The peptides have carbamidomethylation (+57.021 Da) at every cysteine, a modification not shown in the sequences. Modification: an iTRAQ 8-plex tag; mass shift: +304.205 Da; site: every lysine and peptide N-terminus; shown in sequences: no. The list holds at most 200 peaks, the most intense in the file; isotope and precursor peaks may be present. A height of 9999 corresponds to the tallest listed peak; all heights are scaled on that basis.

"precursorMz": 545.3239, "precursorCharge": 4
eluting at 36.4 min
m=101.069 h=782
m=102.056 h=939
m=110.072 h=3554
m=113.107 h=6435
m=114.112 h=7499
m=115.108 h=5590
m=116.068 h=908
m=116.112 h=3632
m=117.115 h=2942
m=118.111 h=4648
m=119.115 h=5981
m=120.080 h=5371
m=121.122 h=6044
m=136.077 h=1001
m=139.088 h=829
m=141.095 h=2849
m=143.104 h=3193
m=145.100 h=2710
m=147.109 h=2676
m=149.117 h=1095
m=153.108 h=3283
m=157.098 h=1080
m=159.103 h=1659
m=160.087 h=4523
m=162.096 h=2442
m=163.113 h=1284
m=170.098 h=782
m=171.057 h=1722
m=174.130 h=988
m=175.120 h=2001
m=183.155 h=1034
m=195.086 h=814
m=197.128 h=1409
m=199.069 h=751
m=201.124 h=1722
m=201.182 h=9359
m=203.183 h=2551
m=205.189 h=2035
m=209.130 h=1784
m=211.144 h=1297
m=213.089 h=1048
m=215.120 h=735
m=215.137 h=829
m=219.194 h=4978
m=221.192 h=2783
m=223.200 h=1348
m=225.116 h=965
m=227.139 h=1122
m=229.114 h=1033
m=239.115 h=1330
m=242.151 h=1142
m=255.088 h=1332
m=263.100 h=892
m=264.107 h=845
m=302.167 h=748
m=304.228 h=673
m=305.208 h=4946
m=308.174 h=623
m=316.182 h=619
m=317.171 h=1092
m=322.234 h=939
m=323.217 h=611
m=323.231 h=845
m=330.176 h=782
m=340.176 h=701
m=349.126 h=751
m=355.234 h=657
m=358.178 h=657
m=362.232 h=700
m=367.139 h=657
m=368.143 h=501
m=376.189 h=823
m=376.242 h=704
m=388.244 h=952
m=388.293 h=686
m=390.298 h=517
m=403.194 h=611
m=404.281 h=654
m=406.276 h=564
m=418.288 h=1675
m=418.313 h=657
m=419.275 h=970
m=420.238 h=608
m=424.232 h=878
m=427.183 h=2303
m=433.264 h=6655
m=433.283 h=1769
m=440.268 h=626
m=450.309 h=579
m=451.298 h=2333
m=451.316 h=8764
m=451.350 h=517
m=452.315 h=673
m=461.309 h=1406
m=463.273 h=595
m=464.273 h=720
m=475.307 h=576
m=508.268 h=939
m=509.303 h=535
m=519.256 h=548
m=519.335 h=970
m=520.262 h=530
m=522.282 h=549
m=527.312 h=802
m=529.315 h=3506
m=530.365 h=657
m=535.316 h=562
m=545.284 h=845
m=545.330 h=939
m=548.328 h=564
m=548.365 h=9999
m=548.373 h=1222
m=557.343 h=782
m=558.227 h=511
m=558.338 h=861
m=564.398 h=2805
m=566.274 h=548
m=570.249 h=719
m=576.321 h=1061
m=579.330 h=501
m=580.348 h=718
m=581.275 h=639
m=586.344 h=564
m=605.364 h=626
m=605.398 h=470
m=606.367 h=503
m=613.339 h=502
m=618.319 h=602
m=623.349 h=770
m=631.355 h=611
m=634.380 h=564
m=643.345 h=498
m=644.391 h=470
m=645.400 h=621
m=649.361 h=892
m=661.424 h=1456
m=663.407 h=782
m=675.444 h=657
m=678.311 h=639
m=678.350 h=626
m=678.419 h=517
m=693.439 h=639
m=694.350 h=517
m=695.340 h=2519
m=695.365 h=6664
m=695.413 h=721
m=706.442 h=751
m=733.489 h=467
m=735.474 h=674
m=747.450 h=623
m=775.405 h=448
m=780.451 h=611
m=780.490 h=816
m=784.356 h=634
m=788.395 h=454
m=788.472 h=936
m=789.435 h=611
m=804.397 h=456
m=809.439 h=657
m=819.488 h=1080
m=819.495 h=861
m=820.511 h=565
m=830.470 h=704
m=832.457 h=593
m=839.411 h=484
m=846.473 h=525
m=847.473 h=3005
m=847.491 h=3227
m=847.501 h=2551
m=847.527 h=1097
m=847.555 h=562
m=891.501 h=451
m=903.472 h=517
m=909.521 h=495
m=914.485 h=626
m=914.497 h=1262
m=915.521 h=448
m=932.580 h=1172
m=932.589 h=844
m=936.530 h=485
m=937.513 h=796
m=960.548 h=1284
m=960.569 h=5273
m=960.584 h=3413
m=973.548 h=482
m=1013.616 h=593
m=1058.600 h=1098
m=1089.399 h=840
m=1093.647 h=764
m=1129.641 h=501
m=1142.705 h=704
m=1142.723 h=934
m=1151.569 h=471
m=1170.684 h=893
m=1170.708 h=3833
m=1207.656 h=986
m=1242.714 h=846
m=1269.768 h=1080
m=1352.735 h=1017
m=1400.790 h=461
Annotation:
- reporter ion, 113.107
- reporter ion, 114.112
- reporter ion, 115.108
- reporter ion, 116.112
- reporter ion, 117.115
- reporter ion, 118.111
- reporter ion, 119.115
- reporter ion, 121.122
- y1, 451.316
- y1+i, 452.315
- b1, 461.309
- b7(2+), 529.315
- prec(4+), 545.330
- y2, 564.398
- b3-NH3, 644.391
- b3, 661.424
- y3, 693.439
- a5, 819.495
- b5-NH3, 830.470
- b5, 847.491
- y5-H2O, 891.501
- y5, 909.521
- a6, 932.580
- b6, 960.584
- a8, 1142.705
- b8, 1170.708
- b9, 1269.768
Proposed sequence: RSLGEIPIVESEIK, 0.99
Theoretical neutral mass: 2177.2881 Da; Error: -9.9 ppm; Matched intensity: 27%; Source protein: Coatomer subunit beta (Copb1, Q9JIF7)

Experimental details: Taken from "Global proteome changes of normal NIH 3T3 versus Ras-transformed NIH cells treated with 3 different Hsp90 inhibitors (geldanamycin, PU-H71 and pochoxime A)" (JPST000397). Organism(s): Mus musculus. Sample details: material: cultured fibroblast cells; time: 24 h treatment; medium: DMEM with 10% fetal bovine serum; mixed in run: normal NIH-3T3 and Ras-transformed NIH-3T3 cells treated with vehicle (DMSO), geldanamycin, PU-H71 or pochoxime A. Peptides were produced with trypsin as the protease. Mass spectrometer used: TripleTOF 5600.